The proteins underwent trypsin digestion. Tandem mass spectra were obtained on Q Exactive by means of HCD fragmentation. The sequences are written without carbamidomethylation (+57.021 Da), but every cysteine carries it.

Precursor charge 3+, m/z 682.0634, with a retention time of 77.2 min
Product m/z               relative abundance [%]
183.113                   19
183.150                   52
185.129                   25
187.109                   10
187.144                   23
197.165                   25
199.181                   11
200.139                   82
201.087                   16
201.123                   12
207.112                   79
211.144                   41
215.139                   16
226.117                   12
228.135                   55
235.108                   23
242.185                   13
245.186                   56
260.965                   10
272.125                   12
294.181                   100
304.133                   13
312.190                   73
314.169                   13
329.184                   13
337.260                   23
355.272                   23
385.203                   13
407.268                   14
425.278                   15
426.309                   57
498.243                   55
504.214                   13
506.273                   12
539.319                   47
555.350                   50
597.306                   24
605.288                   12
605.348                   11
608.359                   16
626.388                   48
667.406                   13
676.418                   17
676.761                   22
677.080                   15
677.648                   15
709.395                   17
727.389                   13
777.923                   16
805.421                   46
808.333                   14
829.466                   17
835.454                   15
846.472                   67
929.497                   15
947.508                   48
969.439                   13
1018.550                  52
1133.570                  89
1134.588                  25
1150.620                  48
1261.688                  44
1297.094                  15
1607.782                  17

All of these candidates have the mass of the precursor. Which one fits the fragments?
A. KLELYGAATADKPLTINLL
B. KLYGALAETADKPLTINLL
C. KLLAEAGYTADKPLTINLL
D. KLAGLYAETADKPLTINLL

Candidate C: KLLAEAGYTADKPLTINLL. Counting the matched b and y ions gives 7 for A, 7 for B, 11 for C and 7 for D.

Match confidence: 99%
Fragment annotation:
- b2, 242.185
- y2, 245.186
- internal-AEA, 272.125
- internal-PLT-H2O, 294.181
- internal-PLT, 312.190
- internal-LAE, 314.169
- internal-TIN, 329.184
- b3-H2O, 337.260
- b3, 355.272
- internal-PLTI, 425.278
- b4, 426.309
- internal-PLTIN, 539.319
- b5, 555.350
- b6, 626.388
- b15-H2O 2+, 777.923
- b8, 846.472
- b9-H2O, 929.497
- b9, 947.508
- b10, 1018.550
- b11, 1133.570
- b12, 1261.688